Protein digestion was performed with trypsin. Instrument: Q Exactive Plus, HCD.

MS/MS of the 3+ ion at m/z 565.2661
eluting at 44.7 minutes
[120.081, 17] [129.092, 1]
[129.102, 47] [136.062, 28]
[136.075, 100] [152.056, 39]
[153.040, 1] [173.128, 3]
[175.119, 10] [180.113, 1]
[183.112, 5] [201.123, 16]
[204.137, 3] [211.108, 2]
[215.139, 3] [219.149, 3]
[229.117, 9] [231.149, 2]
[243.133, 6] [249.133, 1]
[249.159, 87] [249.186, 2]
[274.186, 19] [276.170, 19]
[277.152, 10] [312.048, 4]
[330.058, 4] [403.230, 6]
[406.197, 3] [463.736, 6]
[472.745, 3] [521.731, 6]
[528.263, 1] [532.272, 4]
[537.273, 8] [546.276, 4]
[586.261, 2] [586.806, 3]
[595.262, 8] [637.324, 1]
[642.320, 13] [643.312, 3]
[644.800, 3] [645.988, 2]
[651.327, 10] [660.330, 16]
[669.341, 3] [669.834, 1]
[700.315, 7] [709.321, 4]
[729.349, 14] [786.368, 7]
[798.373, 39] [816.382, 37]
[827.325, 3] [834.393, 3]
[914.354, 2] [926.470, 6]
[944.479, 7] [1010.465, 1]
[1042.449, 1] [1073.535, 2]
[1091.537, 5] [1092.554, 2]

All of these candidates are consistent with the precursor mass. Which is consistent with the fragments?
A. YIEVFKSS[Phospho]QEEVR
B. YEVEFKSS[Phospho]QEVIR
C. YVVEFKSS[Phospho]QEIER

YIEVFKSS[Phospho]QEEVR, choice A. The number of matched b and y ions is 14 for A, 1 for B and 1 for C.

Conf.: 98%
Annotated peaks: 120.081 is immonium F, 136.075 is immonium Y, 175.119 is y1, 201.123 is internal EV-CO, 211.108 is internal EV-H2O, 215.139 is internal IE-CO, 229.117 is internal EV, 243.133 is internal IE, 249.159 is a2, 274.186 is y2, 276.170 is internal FK, 277.152 is b2, 403.230 is y3, 406.197 is b3, 472.745 is y8-H3PO4^2, 521.731 is y8^2, 532.272 is y4, 546.276 is y9-H3PO4^2, 586.261 is y9-H2O^2, 595.262 is y9^2, 642.320 is y5-H2O, 644.800 is y10^2, 660.330 is y5, 700.315 is y11-H2O^2, 709.321 is y11^2, 729.349 is y6-H3PO4, 816.382 is y7-H3PO4, 827.325 is y6, 914.354 is y7, 944.479 is y8-H3PO4, 1042.449 is y8, 1091.537 is y9-H3PO4